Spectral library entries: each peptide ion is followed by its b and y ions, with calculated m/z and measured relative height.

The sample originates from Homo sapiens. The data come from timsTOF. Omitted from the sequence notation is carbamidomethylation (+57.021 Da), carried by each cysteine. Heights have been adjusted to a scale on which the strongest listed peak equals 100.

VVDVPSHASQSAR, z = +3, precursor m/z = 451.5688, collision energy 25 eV
378.691 61 y7++
422.207 92 y8++
461.247 63 y4
470.733 100 y9++
520.268 84 y10++
548.279 40 y5
577.781 54 y11++
619.316 63 y6
627.315 78 y12++
756.375 66 y7
843.407 57 y8
940.460 49 y9

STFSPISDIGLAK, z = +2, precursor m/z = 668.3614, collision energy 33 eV
336.155 24 b3
388.255 16 y4
423.187 23 b4
501.340 6 y5
616.366 16 y6
633.324 10 b6
703.398 11 y7
816.483 11 y8
913.535 100 y9
1000.567 17 y10
1118.573 5 b11
1147.636 9 y11
1189.610 4 b12

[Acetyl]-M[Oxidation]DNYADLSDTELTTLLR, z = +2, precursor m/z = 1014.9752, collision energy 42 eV
288.203 30 y2
401.287 39 y3
419.123 32 b3
502.335 30 y4
582.186 100 b4
603.382 52 y5
653.224 26 b5
716.466 22 y6
768.250 57 b6
845.509 26 y7
881.335 21 b7
946.557 18 y8
968.367 25 b8
1061.584 23 y9
1148.616 46 y10
1184.441 24 b10
1261.700 15 y11
1376.727 16 y12
1447.764 28 y13

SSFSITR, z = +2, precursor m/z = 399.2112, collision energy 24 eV
276.167 33 y2
322.140 32 b3
389.251 72 y3
409.172 34 b4
476.283 74 y4
623.351 100 y5
710.383 27 y6

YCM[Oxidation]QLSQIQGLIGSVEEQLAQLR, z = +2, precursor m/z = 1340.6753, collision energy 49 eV
600.383 24 y5
712.279 100 b5
728.441 89 y6
857.484 23 y7
927.370 42 b7
1168.513 90 b9
1225.534 48 b10
1229.648 62 y11
1451.702 54 b12
1640.897 53 y15

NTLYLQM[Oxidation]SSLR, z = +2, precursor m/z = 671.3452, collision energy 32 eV
329.182 57 b3
462.267 55 y4
492.245 67 b4
605.329 100 b5
609.302 74 y5
737.361 42 y6
850.445 84 y7
1013.508 15 y8
1126.593 36 y9